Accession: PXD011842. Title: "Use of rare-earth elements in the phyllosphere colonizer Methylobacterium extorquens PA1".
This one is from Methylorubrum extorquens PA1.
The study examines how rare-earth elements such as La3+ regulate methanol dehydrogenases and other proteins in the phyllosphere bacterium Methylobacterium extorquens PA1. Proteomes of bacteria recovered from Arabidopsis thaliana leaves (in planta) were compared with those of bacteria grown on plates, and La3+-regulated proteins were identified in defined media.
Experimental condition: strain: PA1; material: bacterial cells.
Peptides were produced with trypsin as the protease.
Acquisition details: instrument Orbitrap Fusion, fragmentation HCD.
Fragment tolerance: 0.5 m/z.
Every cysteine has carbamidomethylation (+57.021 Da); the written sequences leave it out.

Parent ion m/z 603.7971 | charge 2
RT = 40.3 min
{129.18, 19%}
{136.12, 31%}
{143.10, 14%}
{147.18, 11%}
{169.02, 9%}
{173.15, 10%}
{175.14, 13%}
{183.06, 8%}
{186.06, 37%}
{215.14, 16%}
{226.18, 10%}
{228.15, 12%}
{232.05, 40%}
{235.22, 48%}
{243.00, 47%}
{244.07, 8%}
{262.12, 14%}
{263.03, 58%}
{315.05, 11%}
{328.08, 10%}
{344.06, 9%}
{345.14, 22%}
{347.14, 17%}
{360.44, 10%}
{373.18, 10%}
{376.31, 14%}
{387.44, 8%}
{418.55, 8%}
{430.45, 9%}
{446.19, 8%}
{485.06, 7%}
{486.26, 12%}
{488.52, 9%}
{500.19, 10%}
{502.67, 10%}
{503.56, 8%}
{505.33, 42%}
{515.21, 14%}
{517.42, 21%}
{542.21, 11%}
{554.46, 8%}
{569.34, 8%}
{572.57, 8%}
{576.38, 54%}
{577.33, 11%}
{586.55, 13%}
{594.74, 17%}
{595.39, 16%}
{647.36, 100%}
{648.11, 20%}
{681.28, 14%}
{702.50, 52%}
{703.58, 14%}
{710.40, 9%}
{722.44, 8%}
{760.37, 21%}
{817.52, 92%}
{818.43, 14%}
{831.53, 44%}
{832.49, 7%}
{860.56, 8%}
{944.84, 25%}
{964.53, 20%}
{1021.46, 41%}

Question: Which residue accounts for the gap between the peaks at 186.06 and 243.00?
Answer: The observed gap, 56.94, agrees with the residue mass of glycine (G), 57.02.

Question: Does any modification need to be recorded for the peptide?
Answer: No.

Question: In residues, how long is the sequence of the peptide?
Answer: 13 residues long.

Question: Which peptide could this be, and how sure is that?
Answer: GQGFGLAASADGR (99%)

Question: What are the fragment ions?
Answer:
* 169.02 = b_2-NH3
* 175.14 = y_1
* 186.06 = b_2
* 215.14 = a_3 or y_2-NH3
* 226.18 = b_3-NH3
* 232.05 = y_2
* 243.00 = b_3
* 347.14 = y_3
* 373.18 = b_4-NH3
* 505.33 = y_5
* 542.21 = b_6-H2O
* 576.38 = y_6
* 577.33 = y_6 isotope
* 594.74 = precursor-H2O++
* 647.36 = y_7
* 702.50 = b_8
* 703.58 = b_8 isotope
* 760.37 = y_8
* 817.52 = y_9
* 818.43 = y_9 isotope
* 860.56 = b_10
* 964.53 = y_10
* 1021.46 = y_11

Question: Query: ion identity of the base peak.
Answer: That's y_7 at m/z 647.36, in other words the last 7 residues (AASADGR), charge 1+.

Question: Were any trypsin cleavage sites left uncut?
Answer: No, none.